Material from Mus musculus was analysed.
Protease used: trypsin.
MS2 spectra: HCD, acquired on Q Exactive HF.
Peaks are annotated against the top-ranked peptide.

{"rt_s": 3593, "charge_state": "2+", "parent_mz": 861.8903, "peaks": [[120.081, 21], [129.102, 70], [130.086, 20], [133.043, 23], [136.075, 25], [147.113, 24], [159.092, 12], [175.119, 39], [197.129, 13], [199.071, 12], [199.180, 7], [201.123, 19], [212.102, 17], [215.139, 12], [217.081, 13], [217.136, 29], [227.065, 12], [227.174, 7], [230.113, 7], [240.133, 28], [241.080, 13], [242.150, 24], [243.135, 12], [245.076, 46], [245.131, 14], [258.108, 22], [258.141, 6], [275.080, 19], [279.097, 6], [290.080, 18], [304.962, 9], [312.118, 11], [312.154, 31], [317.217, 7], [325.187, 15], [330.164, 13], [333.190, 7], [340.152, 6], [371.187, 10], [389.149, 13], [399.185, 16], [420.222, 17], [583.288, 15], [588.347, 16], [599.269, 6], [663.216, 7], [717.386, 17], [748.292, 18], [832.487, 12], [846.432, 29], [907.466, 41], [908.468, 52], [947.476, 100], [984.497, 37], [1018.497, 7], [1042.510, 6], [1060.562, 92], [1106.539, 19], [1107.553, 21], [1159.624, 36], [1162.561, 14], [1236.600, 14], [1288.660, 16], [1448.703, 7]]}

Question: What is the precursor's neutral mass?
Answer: A neutral mass of 1721.766 Da follows from (m/z − 1.00728) × 2.

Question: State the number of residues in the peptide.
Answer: It contains 16 residues.

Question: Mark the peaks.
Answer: 175.119 (y1 +R), 588.347 (y6), 717.386 (y7 +E), 846.432 (y8 +E), 947.476 (y9 +T), 1060.562 (y10 +I), 1159.624 (y11 +V), 1288.660 (y12 +E), 1448.703 (y13 +C(cam)), 275.080 (b3 +GGC(cam)), 663.216 (b6 +C(cam)EV), 212.102 (internal ASA-H2O), 230.113 (internal ASA), 389.149 (internal C(cam)EV), 133.043 (imm. C(cam))

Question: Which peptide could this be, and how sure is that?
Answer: GGC(cam)C(cam)EVITEEASAALR (99%)

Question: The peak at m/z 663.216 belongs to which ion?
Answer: mz=663.216; ion=b6; description=the first 6 residues (GGCCEV), charge 1+